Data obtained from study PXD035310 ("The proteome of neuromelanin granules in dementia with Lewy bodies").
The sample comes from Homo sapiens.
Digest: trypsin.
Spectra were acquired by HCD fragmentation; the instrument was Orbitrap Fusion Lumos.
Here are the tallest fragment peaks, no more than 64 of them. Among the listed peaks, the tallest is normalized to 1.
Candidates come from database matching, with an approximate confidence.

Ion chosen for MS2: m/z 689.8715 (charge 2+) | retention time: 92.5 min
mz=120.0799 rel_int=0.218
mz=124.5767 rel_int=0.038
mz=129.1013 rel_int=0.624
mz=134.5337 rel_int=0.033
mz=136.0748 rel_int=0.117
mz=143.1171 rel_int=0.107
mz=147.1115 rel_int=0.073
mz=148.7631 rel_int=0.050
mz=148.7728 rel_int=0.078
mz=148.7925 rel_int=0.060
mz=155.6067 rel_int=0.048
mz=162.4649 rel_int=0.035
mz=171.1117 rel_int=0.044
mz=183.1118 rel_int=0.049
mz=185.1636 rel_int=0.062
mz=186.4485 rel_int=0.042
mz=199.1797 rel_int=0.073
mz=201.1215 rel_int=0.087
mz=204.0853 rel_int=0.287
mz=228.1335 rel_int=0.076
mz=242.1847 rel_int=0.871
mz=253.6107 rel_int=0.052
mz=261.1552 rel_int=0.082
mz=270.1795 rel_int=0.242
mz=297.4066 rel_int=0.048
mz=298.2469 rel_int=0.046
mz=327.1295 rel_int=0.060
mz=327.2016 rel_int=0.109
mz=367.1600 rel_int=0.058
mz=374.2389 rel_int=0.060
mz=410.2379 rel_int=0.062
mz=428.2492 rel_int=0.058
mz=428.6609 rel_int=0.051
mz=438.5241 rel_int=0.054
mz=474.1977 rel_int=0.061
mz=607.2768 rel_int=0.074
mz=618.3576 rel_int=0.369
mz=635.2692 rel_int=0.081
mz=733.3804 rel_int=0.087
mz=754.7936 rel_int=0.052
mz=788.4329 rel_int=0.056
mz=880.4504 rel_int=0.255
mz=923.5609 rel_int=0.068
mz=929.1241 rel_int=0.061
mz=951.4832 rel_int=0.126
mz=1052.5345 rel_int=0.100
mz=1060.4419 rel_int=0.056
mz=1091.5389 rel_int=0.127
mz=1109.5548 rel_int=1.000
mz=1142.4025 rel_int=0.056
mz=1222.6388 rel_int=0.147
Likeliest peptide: (+57.02)-VLGTAFDPFLGGK 0.75
Measured neutral mass: 1377.728 Da
Ion assignments:
- 1109.5548: y11
- 242.1847: a2
- 129.1013: a1
- 618.3576: y6
- 880.4504: y8
- 270.1795: b2
- 120.0799: immonium F
- 1222.6388: y12
- 1091.5389: y11-H2O
- 951.4832: y9
- 327.2016: b3
- 143.1171: internal LG-CO
- 1052.5345: y10
- 733.3804: y7
- 261.1552: y3
- 228.1335: internal LGG
- 147.1115: y1
- 410.2379: b4-H2O
- 374.2389: y4
- 428.2492: b4
- 171.1117: internal LG